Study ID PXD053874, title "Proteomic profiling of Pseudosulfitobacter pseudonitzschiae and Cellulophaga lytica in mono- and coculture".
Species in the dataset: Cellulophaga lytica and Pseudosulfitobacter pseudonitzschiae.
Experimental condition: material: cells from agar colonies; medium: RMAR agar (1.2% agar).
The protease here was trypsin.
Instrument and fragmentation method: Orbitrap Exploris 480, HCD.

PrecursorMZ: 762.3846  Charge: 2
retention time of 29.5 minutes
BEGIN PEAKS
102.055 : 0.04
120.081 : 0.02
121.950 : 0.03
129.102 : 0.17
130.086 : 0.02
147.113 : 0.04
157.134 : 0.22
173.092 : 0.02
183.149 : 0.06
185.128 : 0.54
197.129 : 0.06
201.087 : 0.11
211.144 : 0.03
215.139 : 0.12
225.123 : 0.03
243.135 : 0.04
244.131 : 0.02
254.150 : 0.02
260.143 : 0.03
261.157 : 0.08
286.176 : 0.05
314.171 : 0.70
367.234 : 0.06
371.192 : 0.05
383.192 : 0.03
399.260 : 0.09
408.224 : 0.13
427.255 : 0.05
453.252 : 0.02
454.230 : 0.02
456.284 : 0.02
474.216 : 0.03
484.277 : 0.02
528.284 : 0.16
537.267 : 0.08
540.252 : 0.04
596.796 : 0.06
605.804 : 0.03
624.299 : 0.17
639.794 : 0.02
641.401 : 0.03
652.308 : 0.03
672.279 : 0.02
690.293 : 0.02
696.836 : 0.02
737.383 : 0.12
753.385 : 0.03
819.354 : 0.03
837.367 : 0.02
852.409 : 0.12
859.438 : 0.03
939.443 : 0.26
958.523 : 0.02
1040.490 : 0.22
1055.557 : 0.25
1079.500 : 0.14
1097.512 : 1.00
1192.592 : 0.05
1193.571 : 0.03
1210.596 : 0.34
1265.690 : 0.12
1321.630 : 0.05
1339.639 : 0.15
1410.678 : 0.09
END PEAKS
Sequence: IAEIGTSDLSEFNK [confident]
PTMs: none
Elemental formula: C66H106N16O25
Calculated monoisotopic mass: 1522.7515 Da
Share of listed intensity explained: 83%
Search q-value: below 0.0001
Protein match: Dipeptidyl-peptidase IV (Celly_3275, F0RF75)
Location: 425-438
Taxon: Cellulophaga lytica
Observed mass: 1522.755 Da
Order not fixed by the main ion series: none
Fragment matches: 1097.512 -> y10, 314.171 -> b3, 185.128 -> b2, 1210.596 -> y11, 939.443 -> y8, 1040.490 -> y9, 157.134 -> a2, 624.299 -> y5, 129.102 -> y1-H2O, 1339.639 -> y12, 1079.500 -> y10-H2O, 408.224 -> y3, 737.383 -> y6, 852.409 -> y7, 215.139 -> EI-CO internal, 201.087 -> AE internal, 1410.678 -> y13, 399.260 -> a4, 261.157 -> y2, 537.267 -> y4, 596.796 -> y11-H2O^2+, 1321.630 -> y12-H2O, 286.176 -> a3, 371.192 -> AEIG internal, 1192.592 -> y11-H2O, 427.255 -> b4, 147.113 -> y1, 102.055 -> Imm-E, 540.252 -> y10-H2O^2+, 243.135 -> EI internal, 605.804 -> y11^2+, 1193.571 -> y11-NH3, 753.385 -> parent-H2O^2+, 225.123 -> EI-H2O internal, 696.836 -> y13-H2O^2+, 173.092 -> AE-CO internal, 456.284 -> a5, 244.131 -> y2-NH3, 120.081 -> Imm-F, 484.277 -> b5, 130.086 -> y1-NH3